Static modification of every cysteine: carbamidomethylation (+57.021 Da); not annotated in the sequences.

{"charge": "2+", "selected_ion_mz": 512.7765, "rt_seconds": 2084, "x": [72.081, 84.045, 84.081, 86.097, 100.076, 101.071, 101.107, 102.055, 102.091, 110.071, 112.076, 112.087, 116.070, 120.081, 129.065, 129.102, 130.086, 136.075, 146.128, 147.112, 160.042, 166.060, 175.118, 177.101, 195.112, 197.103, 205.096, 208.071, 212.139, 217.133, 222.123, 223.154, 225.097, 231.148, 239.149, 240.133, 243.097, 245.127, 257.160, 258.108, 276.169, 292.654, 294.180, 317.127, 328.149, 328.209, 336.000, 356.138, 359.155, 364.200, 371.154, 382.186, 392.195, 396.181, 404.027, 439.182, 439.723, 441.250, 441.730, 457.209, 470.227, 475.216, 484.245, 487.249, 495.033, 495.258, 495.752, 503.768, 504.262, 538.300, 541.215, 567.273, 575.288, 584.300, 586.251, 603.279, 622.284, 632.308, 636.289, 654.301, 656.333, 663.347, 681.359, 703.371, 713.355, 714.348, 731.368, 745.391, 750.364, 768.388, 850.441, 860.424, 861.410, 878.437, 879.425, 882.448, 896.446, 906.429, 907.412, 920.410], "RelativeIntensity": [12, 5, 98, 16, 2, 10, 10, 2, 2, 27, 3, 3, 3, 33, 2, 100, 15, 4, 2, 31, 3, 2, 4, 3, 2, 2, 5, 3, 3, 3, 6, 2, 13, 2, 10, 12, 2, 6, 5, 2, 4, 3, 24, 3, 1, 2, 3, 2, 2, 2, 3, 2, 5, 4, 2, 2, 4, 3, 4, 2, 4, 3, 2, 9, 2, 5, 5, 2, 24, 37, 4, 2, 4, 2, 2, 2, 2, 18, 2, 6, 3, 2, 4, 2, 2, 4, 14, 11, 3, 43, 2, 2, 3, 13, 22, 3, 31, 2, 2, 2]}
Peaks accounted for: 147.112 (y1); 294.180 (y2); 538.300 (y4); 896.446 (y7); 359.155 (b3); 487.249 (b4); 731.368 (b6); 878.437 (b7); 439.723 (b7^2+); 129.102 (y1-H2O); 130.086 (y1-NH3); 276.169 (y2-H2O); 879.425 (y7-NH3); 470.227 (b4-NH3); 713.355 (b6-H2O); 714.348 (b6-NH3); 860.424 (b7-H2O); 861.410 (b7-NH3); 101.107 (a1); 850.441 (a7); 503.768 (precursor-H2O^2+); 504.262 (precursor-NH3^2+); 392.195 (internal MLF); 84.081 (Imm-K-NH3); 86.097 (Imm-L/I); 120.081 (Imm-F)
Ranking:
- KDDKMLFK - fairly confident
Molecular formula: C46H77N11O13S
Monoisotopic mass: 1023.5423 Da
Error: -3.8 ppm
Backbone bonds with an ion: 5 of 7
From protein: Testicular spindle-associated protein SHCBP1L (SHCBP1L, Q9BZQ2)
Location: 619-626
Taxon: Homo sapiens
Order not fixed by the main ion series: M5-L6

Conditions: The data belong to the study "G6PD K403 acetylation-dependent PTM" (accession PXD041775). Species of origin: Homo sapiens. Recorded for this sample: strain: HEK293T; material: immunoprecipitated Flag-tagged G6PD (gel band); extract: anti-Flag immunoprecipitation, in-gel tryptic digest. Proteolytic enzyme: trypsin. Instrument = Q Exactive; fragmentation = HCD.